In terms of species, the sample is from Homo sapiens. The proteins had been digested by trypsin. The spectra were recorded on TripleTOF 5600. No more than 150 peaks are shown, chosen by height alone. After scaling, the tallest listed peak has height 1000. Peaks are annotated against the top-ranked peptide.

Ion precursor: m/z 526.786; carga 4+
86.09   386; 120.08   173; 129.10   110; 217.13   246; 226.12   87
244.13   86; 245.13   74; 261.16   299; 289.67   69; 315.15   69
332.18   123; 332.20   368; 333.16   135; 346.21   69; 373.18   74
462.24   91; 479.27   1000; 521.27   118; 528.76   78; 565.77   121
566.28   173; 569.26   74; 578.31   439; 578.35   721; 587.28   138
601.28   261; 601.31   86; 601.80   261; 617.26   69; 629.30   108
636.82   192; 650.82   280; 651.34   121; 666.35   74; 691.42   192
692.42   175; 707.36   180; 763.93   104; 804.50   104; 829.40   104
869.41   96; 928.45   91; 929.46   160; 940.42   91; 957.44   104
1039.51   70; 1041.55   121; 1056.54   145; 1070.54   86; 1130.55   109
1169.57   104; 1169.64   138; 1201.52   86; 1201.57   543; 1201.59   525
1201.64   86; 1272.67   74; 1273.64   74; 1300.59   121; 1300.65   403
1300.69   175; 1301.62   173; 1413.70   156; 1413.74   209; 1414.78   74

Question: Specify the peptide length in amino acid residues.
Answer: The peptide is 18 residues long.

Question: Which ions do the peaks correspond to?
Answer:
| m/z | ion |
|---|---|
| 261.16 | y2 +NK |
| 332.20 | y3 +A |
| 479.27 | y4 +F |
| 289.67 | y5++ +V |
| 691.42 | y6 +L |
| 346.21 | y6++ |
| 804.50 | y7 +L |
| 617.26 | b5 |
| 565.77 | b9++ |
| 1201.57 | b10 +A |
| 601.28 | b10++ |
| 1300.65 | b11 +V |
| 650.82 | b11++ |
| 1413.70 | b12 +L |
| 707.36 | b12++ |
| 244.13 | y2-NH3 |
| 462.24 | y4-NH3 |
| 333.16 | int FAN |
| 120.08 | immonium F |
| 692.42 | y6 13C |

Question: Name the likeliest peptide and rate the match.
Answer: MLQEDELRDAVLLVFANK [near certain, 99%]

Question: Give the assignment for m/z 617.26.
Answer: m/z: 617.26 | Ion: b5 | Description: the first 5 residues (MLQED), charge 1+

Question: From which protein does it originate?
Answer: ADP-ribosylation factor 5 (ARF5, P84085), residues 110 to 127.

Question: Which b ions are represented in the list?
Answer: b5, b9, b10, b11 and b12.